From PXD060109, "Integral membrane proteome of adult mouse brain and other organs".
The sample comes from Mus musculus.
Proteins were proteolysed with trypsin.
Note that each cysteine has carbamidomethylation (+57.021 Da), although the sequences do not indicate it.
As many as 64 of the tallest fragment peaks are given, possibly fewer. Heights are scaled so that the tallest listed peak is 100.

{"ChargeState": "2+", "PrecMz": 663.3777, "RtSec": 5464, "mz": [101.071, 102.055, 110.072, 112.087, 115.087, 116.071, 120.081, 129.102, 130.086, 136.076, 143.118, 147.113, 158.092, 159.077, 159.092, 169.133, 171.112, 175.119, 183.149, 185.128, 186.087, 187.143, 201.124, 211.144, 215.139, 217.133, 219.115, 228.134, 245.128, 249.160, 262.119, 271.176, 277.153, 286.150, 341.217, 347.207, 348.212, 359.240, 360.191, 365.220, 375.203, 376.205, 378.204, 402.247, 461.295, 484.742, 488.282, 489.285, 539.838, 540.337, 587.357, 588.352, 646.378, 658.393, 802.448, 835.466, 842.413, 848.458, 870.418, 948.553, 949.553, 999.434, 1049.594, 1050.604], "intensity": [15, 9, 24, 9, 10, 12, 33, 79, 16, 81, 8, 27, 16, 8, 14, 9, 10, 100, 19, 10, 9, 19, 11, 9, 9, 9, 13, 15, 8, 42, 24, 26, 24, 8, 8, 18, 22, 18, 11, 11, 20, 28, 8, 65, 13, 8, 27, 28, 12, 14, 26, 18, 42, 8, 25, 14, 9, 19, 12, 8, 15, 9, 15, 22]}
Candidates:
* LYTLNDKLFAK (99%)
PTMs: none; Calculated monoisotopic mass: 1324.7391 Da; Share of listed intensity explained: 32%; Backbone bonds with an ion: 6 of 10; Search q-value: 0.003; Protein's organism: Mus musculus; Observed mass: 1324.741 Da
Fragment annotation: imm F at 120.081 | y1-H2O at 129.102 | y1-NH3 at 130.086 | imm Y at 136.076 | y1 at 147.113 | y2-NH3 at 201.124 | a2 at 249.160 | b2 at 277.153 | y3-H2O at 347.207 | b3-H2O at 360.191 | y3 at 365.220 | b3 at 378.204 | y7 at 835.466 | b7 at 848.458 | y8 at 948.553 | y9 at 1049.594